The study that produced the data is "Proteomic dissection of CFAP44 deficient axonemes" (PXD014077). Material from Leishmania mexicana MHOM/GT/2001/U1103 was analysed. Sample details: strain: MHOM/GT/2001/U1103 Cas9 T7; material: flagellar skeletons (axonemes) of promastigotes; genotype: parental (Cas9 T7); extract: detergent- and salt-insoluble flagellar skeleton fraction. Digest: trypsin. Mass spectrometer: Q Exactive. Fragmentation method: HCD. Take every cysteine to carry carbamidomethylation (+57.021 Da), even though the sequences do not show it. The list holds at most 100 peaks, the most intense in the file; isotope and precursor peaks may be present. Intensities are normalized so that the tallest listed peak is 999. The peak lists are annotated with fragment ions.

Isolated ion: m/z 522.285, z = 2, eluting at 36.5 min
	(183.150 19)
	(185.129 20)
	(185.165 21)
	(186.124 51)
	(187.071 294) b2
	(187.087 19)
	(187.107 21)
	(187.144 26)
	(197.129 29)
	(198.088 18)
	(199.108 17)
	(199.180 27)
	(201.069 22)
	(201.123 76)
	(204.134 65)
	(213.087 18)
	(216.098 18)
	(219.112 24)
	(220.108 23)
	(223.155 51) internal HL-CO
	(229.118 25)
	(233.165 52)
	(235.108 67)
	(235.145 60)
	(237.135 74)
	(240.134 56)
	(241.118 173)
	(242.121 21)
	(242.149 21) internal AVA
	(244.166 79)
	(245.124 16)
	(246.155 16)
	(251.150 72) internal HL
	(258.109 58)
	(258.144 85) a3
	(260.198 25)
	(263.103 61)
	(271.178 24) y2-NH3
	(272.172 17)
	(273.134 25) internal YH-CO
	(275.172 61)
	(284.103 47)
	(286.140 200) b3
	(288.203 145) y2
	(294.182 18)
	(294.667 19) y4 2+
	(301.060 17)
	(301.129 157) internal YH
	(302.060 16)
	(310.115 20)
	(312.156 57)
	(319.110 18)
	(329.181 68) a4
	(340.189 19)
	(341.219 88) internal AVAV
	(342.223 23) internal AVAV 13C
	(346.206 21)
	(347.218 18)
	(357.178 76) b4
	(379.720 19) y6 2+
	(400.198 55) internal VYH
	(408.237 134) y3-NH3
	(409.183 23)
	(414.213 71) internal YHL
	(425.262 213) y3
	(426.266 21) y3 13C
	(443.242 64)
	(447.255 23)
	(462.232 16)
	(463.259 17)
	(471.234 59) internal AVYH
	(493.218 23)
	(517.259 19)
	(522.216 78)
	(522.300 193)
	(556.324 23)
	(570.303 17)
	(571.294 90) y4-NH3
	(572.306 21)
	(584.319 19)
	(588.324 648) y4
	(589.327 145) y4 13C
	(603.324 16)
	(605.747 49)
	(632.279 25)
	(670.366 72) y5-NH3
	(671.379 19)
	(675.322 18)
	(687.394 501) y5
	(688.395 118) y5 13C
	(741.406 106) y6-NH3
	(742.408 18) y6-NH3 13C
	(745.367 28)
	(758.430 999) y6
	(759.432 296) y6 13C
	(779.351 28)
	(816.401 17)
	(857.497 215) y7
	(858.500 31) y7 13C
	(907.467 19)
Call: N[Deamidated]AVAVYHLR (confident)
Modifications: deamidation on N1; Theoretical neutral mass: 1042.5560 Da; Backbone bonds with an ion: 6 of 8; Protein: Uncharacterized protein (LMXM_27_1220, E9AZ25); Measured neutral mass: 1042.555 Da